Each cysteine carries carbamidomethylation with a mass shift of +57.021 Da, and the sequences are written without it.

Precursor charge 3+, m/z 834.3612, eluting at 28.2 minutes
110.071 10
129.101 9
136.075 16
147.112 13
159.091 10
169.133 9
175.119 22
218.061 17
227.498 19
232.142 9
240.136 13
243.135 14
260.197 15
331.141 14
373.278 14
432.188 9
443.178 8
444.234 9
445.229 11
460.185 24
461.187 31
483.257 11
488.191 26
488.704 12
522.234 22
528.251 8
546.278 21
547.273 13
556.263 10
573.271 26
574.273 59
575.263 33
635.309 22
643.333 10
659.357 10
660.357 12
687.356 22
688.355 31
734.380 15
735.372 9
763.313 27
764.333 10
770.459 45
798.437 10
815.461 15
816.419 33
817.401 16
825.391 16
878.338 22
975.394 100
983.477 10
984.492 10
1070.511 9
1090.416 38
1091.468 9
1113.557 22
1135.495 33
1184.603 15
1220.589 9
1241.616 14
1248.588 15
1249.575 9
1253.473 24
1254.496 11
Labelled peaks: 175.119 is y1, 232.142 is y2, 763.313 is y6, 878.338 is y7, 975.394 is y8, 488.191 is y8^2, 1090.416 is y9, 1253.473 is y10, 522.234 is b5, 635.309 is b6, 734.380 is b7, 1135.495 is b11, 1248.588 is b12, 1220.589 is a12, 110.071 is immonium H, 136.075 is immonium Y
Suggested sequence: PSEHAIVDNDGLYDPDCDQQGR, probability 0.99
Mods: only the fixed ones
Molecular formula: C102H153N31O41S
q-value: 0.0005
Protein's organism: Bos taurus
Residues whose order the peaks leave open: P1-A5, D8-G11, C17-Q20

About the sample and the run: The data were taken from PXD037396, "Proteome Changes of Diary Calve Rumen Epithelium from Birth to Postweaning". The sample was prepared from Bos taurus. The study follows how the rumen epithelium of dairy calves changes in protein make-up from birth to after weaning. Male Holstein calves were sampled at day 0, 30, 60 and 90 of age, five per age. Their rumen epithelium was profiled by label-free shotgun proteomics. Experimental condition: strain: Holstein; material: rumen epithelium. Enzyme used for proteolysis: trypsin. Fragmentation was carried out by HCD, with Q Exactive HF as the instrument.